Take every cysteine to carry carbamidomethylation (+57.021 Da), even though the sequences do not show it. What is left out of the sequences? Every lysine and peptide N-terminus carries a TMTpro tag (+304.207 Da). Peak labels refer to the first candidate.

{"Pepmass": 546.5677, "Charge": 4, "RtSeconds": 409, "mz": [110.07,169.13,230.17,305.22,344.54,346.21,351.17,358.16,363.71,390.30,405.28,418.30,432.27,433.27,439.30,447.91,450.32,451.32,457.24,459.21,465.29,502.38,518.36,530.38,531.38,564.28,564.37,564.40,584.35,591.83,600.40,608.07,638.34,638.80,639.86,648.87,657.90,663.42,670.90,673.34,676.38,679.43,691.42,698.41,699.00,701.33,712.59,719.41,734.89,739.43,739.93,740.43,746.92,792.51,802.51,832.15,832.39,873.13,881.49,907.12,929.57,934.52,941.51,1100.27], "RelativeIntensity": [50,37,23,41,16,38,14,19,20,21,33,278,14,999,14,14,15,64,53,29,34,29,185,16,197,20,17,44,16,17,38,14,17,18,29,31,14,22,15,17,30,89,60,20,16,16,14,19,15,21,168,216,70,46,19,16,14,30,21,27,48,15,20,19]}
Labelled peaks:
y1 +K 451.32
y2 +I 564.40
y3 +D 679.43
y4 +I 792.51
y5 +H 929.57
y5^2 465.29
y7^2 +TH 584.35
y8^2 +E 648.87
y9^2 +V 698.41
y10^2 +P 746.92
b1 +L 418.30
b2 +L 531.38
b3 +C 691.42
y8-H2O^2 639.86
a1 390.30
a3 663.42
int. PVETHH 701.33
imm. H 110.07
intact tag 305.22
Assignment: LLCPVETHHIDIK [near certain]
Elemental formula: C86[13C]14H165N21[15N]4O26S | Calculated mass: 2182.2429 Da | Precursor error: -0.6 ppm | Organism: Homo sapiens | Measured neutral mass: 2182.242 Da

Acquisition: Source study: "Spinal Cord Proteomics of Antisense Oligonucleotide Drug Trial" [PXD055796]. Biological source: Homo sapiens. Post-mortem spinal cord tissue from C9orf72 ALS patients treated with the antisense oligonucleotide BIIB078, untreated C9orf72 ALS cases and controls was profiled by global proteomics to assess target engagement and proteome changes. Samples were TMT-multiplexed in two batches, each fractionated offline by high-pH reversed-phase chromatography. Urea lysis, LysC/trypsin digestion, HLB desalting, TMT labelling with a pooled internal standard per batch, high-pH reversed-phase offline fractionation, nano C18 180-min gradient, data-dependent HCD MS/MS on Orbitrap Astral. enzyme=trypsin. The fragmentation method was HCD, and the measurements were made on Orbitrap Astral.